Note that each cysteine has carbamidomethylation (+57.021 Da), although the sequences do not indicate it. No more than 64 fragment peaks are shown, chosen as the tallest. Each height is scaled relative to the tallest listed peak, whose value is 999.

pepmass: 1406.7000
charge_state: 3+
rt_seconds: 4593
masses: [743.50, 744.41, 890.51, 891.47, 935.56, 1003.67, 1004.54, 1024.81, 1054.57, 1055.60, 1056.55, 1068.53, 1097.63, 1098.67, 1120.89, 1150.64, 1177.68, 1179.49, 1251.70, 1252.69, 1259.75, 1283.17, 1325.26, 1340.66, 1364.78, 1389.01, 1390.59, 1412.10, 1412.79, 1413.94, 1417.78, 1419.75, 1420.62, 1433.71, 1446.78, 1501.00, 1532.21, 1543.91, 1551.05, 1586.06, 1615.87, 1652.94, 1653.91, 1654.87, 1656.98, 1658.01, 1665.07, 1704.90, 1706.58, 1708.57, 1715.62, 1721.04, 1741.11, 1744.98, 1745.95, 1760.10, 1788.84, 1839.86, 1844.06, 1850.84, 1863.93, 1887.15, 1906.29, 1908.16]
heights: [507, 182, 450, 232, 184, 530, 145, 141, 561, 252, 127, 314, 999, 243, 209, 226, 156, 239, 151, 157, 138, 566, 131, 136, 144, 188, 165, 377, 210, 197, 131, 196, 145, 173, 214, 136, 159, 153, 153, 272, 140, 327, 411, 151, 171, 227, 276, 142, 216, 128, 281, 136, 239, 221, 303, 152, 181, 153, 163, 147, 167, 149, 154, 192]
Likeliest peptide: YLQLCEQISTGQGQWANAGHAQVQNALTFLFPATLADR
Estimated probability: 0.90
Monoisotopic mass: 4217.0753 Da
Mass error: +0.7 ppm
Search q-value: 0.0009
From protein: Aminopeptidase N (L860_02680, A0A9X5R413)
Location: 784-821
Organism: Cutibacterium granulosum
Neutral mass: 4217.078 Da
Order taken from the database: Y1-L4, C5-E6, S9-A16, N17-A26, P32-R38
Peaks accounted for:
mz,ion
743.50,y7
744.41,y7 iso1
890.51,y8
891.47,y8 iso1
935.56,b7
1003.67,y9
1004.54,y9 iso1
1150.64,y10
1251.70,y11
1364.78,y12
1417.78,y13-H2O
1586.06,y30²⁺
1665.07,b30²⁺
1706.58,y32²⁺
1850.84,y34²⁺
1863.93,b16
1887.15,y17-H2O

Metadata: organism=Cutibacterium granulosum DSM 20700. Enzyme: trypsin. The mass spectrometer used was Orbitrap Fusion Lumos, with CID as the fragmentation method. Fragments were measured at unit resolution, so match them within 0.5 m/z.